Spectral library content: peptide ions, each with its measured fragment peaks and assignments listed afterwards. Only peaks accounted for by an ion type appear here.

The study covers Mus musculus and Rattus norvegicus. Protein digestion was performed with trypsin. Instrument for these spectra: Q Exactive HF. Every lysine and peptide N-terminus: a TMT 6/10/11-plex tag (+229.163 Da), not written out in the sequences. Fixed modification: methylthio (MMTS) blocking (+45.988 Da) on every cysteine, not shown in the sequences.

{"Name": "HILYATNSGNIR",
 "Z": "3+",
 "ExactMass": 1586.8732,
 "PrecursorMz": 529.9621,
 "msms": [[110.071,15,"imm(H)"],[136.075,62,"imm(Y)"],[158.091,8,"y1-NH3"],[175.118,20,"y1"],[230.169,100,"tag ion"],[288.201,4,"y2"],[297.200,7,"b3 2+"],[339.232,24,"a1"],[367.227,100,"b1"],[378.732,9,"b4 2+"],[452.316,11,"a2"],[459.265,10,"y4"],[480.310,67,"b2"],[546.297,21,"y5"],[593.394,53,"b3"],[643.312,7,"y6-NH3"],[660.339,17,"y6"],[744.362,9,"y7-NH3"],[756.457,10,"b4"],[761.385,23,"y7"],[832.422,21,"y8"],[995.482,11,"y9"]]}
Estimated confidence: 0.99

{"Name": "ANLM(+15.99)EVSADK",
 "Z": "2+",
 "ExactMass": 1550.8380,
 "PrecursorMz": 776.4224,
 "msms": [[230.169,28,"tag ion"],[273.211,7,"a1"],[301.205,11,"b1"],[376.273,17,"y1"],[387.252,7,"a2"],[415.247,12,"b2"],[491.299,3,"y2"],[500.336,7,"a3"],[528.331,6,"b3"],[562.336,1,"y3"],[611.365,2,"b4-CH4SO"],[649.368,4,"y4"],[740.407,3,"b5-CH4SO"],[744.423,100,"precursor-CH4SO 2+"],[748.432,2,"y5"],[767.416,2,"precursor-H2O 2+"],[767.919,4,"precursor-H2O 2+ isotope"],[804.407,1,"b5"],[839.475,1,"b6-CH4SO"],[877.485,1,"y6"],[903.473,2,"b6"],[960.512,2,"y7-CH4SO"],[1112.571,4,"b9-CH4SO"],[1176.564,2,"b9"],[1187.635,2,"y9-CH4SO"]]}
Estimated confidence: 0.99

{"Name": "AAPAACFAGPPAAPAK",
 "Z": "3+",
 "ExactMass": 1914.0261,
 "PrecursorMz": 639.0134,
 "msms": [[120.080,60,"imm(F)"],[141.101,12,"internal AP-CO"],[155.081,9,"internal GP"],[169.096,19,"internal AP"],[195.112,8,"internal PP"],[230.169,100,"tag ion"],[240.132,15,"internal APA"],[266.148,13,"internal PPA"],[273.211,12,"a1"],[301.205,30,"b1"],[337.185,8,"internal PPAA"],[344.248,13,"a2"],[372.242,37,"b2"],[376.273,49,"y1"],[440.774,45,"y7 2+"],[447.311,15,"y2"],[512.336,8,"a4"],[540.332,22,"b4"],[544.363,78,"y3"],[583.372,8,"a5"],[611.368,32,"b5"],[615.400,15,"y4"],[760.364,39,"b6"],[783.488,22,"y6"],[907.428,11,"b7"],[978.467,18,"b8"],[1035.489,36,"b9"]]}
Estimated confidence: 0.99

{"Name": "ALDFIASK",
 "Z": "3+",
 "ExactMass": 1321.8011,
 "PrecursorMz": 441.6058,
 "msms": [[120.080,38,"imm(F)"],[159.075,2,"internal AS"],[230.169,47,"tag ion"],[273.211,4,"a1"],[301.205,16,"b1"],[376.273,20,"y1"],[386.294,3,"a2"],[414.289,10,"b2"],[463.305,41,"y2"],[516.331,3,"y3-H2O"],[529.316,100,"b3"],[534.342,47,"y3"],[648.388,9,"a4"],[676.384,49,"b4"],[789.463,3,"b5"]]}
Estimated confidence: 0.99

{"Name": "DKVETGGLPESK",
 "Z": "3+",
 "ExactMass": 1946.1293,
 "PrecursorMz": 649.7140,
 "msms": [[230.169,100,"tag ion"],[345.202,22,"y4 2+"],[376.273,31,"y1"],[463.305,23,"y2"],[465.783,19,"b4 2+"],[544.818,7,"b6 2+"],[573.328,36,"b7 2+"],[592.348,11,"y3"],[629.870,56,"b8 2+"],[643.710,9,"precursor-H2O 3+"],[689.399,63,"y4"],[1258.738,9,"b8"]]}
Estimated confidence: 0.99

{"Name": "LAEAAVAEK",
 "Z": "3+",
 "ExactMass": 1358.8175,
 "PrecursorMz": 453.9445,
 "msms": [[143.117,7,"internal AV-CO"],[171.112,5,"internal AV"],[173.091,8,"internal AE-CO"],[201.086,5,"internal AE"],[230.169,78,"tag ion"],[244.156,4,"y2-H2O 2+"],[315.257,16,"a1"],[343.252,34,"b1"],[376.273,61,"y1"],[386.294,6,"a2"],[414.289,36,"b2"],[487.304,12,"y2-H2O"],[505.315,55,"y2"],[515.336,20,"a3"],[543.331,80,"b3"],[558.341,5,"y3-H2O"],[576.352,78,"y3"],[586.372,10,"a4"],[614.368,92,"b4"],[657.410,9,"y4-H2O"],[675.419,9,"y4"],[685.404,100,"b5"],[784.473,11,"b6"]]}
Estimated confidence: 0.99